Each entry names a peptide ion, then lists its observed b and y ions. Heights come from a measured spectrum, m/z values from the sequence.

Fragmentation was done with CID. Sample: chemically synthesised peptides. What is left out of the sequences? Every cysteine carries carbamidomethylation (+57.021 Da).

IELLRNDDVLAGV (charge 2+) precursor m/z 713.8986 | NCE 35
958.495,"999" <y9>
592.835,"533" <y11^2+>
1071.579,"400" <y10>
356.218,"266" <b3>
1184.663,"266" <y11>
243.134,"200" <b2>
370.227,"200" <b6^2+>
469.302,"133" <b4>
626.848,"133" <b11^2+>
802.394,"133" <y8>
246.145,"67" <y3>
359.229,"67" <y4>
1252.690,"67" <b11>

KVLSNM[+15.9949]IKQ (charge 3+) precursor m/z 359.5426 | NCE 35
345.186,"999" <b6^2+>
388.255,"744" <y3>
275.171,"411" <y2>
465.776,"411" <b8^2+>
268.149,"313" <y4^2+>
474.763,"255" <y8^2+>
341.255,"215" <b3>
401.728,"196" <b7^2+>
147.076,"176" <y1>
368.687,"176" <y6^2+>
542.330,"157" <b5>
325.171,"98" <y5^2+>
425.229,"98" <y7^2+>
535.291,"98" <y4>
428.287,"59" <b4>
689.365,"59" <b6>
194.631,"39" <y3^2+>
228.171,"39" <b2>
802.449,"39" <b7>

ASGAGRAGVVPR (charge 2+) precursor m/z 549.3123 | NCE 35
826.453,"999" <b10>
527.330,"889" <y5>
598.367,"500" <y6>
500.258,"380" <b6>
272.172,"250" <y2>
470.309,"240" <y4>
371.240,"210" <y3>
462.257,"210" <b11^2+>
923.506,"200" <b11>
727.385,"180" <b9>
513.794,"160" <y11^2+>
175.119,"120" <y1>
406.248,"50" <y8^2+>
344.156,"40" <b5>
413.730,"40" <b10^2+>
628.316,"40" <b8>
216.098,"30" <b3>
287.135,"30" <b4>
754.468,"30" <y7>
159.076,"20" <b2>
299.687,"20" <y6^2+>
364.196,"20" <b9^2+>
377.738,"20" <y7^2+>
571.295,"10" <b7>

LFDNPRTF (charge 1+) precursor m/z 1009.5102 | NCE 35
634.331,"999" <y5>
520.288,"160" <y4>
743.383,"130" <b6>
844.431,"80" <b7>
749.358,"50" <y6>
423.235,"20" <y3>
490.230,"20" <b4>

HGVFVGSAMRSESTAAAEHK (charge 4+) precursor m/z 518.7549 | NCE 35
555.289,"999" <y5>
766.860,"897" <y15^2+>
484.251,"768" <y4>
723.843,"692" <b14^2+>
759.362,"692" <b15^2+>
626.326,"563" <y6>
441.224,"512" <b4>
629.803,"512" <b12^2+>
673.320,"461" <b13^2+>
482.898,"384" <b14^3+>
506.577,"384" <b15^3+>
511.576,"384" <y15^3+>
694.833,"359" <y13^2+>
313.666,"333" <y6^2+>
738.349,"333" <y14^2+>
492.568,"307" <y14^3+>
278.148,"256" <y5^2+>
540.293,"256" <b5>
597.314,"256" <b6>
659.314,"230" <y12^2+>
553.935,"205" <b17^3+>
642.636,"205" <b19^3+>
645.651,"205" <y19^3+>
684.346,"205" <b7>
284.172,"179" <y2>
443.716,"179" <b9^2+>
364.190,"154" <y7^2+>
413.214,"154" <y3>
593.794,"154" <y11^2+>
727.373,"154" <y7>
794.880,"128" <b16^2+>
242.629,"102" <y4^2+>
270.650,"102" <b5^2+>
294.156,"102" <b3>
407.706,"102" <y8^2+>
463.558,"102" <y13^3+>
472.228,"102" <y9^2+>
816.394,"102" <y16^2+>
396.199,"77" <y11^3+>
420.205,"77" <b12^3+>
439.879,"77" <y12^3+>
544.598,"77" <y16^3+>
565.282,"77" <b11^2+>
755.383,"77" <b8>
894.920,"77" <b18^2+>
195.088,"51" <b2>
299.161,"51" <b6^2+>
315.154,"51" <y9^3+>
342.677,"51" <b7^2+>
449.215,"51" <b13^3+>
530.256,"51" <b16^3+>
243.129,"26" <y7^3+>
272.140,"26" <y8^3+>
344.165,"26" <y10^3+>
377.191,"26" <b11^3+>
378.195,"26" <b8^2+>
814.405,"26" <y8>

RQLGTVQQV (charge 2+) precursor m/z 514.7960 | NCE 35
456.257,"999" <b8^2+>
783.447,"460" <b7>
655.389,"450" <b6>
392.227,"200" <b7^2+>
228.140,"170" <b4^2+>
246.145,"160" <y2>
374.203,"150" <y3>
556.320,"150" <b5>
398.251,"130" <b3>
455.272,"120" <b4>
473.272,"80" <y4>
285.167,"70" <b2>
631.341,"70" <y6>
744.425,"70" <y7>
328.198,"50" <b6^2+>
911.506,"40" <b8>
574.320,"20" <y5>

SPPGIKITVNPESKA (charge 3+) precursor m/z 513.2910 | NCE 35
677.390,"999" <y13^2+>
452.250,"240" <b5>
504.298,"100" <b10^2+>
531.277,"70" <y5>
185.092,"50" <b2>
434.225,"30" <y4>
628.864,"30" <y12^2+>
645.320,"30" <y6>
660.862,"30" <b13^2+>
724.909,"30" <b14^2+>
725.917,"30" <y14^2+>
266.142,"20" <y5^2+>
305.182,"20" <y3>
323.164,"20" <y6^2+>
447.276,"20" <b9^2+>
600.353,"20" <y11^2+>
617.346,"20" <b12^2+>
479.764,"10" <y9^2+>
794.477,"10" <b8>
893.545,"10" <b9>

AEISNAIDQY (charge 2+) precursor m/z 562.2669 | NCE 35
814.394,"999" <b8>
942.453,"849" <b9>
310.140,"674" <y2>
182.081,"574" <y1>
201.087,"549" <b2>
923.447,"549" <y8>
538.251,"275" <y4>
314.171,"75" <b3>
699.367,"50" <b7>
425.167,"25" <y3>
609.288,"25" <y5>
723.331,"25" <y6>

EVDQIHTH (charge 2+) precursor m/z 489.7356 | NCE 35
472.204,"999" <b4>
394.183,"518" <y3>
750.353,"518" <y6>
823.394,"518" <b7>
361.677,"481" <b6^2+>
156.077,"444" <y1>
375.680,"444" <y6^2+>
425.214,"407" <y7^2+>
507.267,"259" <y4>
257.124,"185" <y2>
722.347,"185" <b6>
318.167,"148" <y5^2+>
635.326,"148" <y5>
229.118,"111" <b2>
412.201,"111" <b7^2+>
585.288,"111" <b5>
344.145,"74" <b3>

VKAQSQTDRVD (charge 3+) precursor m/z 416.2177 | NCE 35
410.693,"999" <y7^2+>
605.289,"339" <y5>
557.304,"170" <b10^2+>
504.241,"151" <y4>
510.241,"151" <y9^2+>
321.682,"132" <b6^2+>
574.289,"94" <y10^2+>
303.148,"75" <y5^2+>
372.206,"75" <b7^2+>
228.171,"57" <b2>
427.266,"38" <b4>
507.770,"38" <b9^2+>
514.298,"38" <b5>
257.653,"19" <b5^2+>
389.214,"19" <y3>
642.357,"19" <b6>